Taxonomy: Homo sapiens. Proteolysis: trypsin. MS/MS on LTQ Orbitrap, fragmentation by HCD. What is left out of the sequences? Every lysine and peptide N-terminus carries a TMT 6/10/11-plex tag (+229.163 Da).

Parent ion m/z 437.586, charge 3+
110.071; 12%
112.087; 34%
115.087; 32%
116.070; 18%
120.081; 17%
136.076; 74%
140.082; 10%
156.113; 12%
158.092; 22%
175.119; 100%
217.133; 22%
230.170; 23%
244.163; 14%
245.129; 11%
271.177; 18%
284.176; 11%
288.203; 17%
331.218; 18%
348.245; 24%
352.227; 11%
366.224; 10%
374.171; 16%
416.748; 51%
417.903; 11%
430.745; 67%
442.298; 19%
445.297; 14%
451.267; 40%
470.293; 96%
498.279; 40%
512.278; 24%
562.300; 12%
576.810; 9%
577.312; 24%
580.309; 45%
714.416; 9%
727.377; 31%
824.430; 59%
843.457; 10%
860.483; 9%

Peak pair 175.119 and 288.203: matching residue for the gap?
The difference is 113.084, which corresponds to leucine or isoleucine (L/I), residue mass 113.084.

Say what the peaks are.
175.119 [y1 +R] | 288.203 [y2 +L] | 451.267 [y3 +Y] | 580.309 [y4 +E] | 727.377 [y5 +F] | 824.430 [y6 +P] | 331.218 [b1 +T] | 244.163 [b2^2+ +R] | 366.224 [b4^2+ +PF] | 860.483 [b5 +E] | 430.745 [b5^2+] | 512.278 [b6^2+ +Y] | 158.092 [y1-17] | 271.177 [y2-17] | 562.300 [y4-18] | 470.293 [b2-17] | 284.176 [b3-17^2+] | 714.416 [b4-17] | 843.457 [b5-17] | 217.133 [internal PF-28] | 245.129 [internal PF] | 374.171 [internal PFE] | 112.087 [R-17 immonium] | 120.081 [F immonium] | 136.076 [Y immonium] | 230.170 [cleaved tag]

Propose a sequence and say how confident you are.
TRPFEYLR, probability 99%

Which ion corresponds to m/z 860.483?
The annotation at m/z 860.483 is b5, which stands for the first 5 residues (TRPFE), charge 1+.

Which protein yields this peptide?
CCR4-NOT transcription complex subunit 9 (CNOT9, Q92600), residues 129 to 136.

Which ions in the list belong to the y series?
y1, y2, y3, y4, y5 and y6.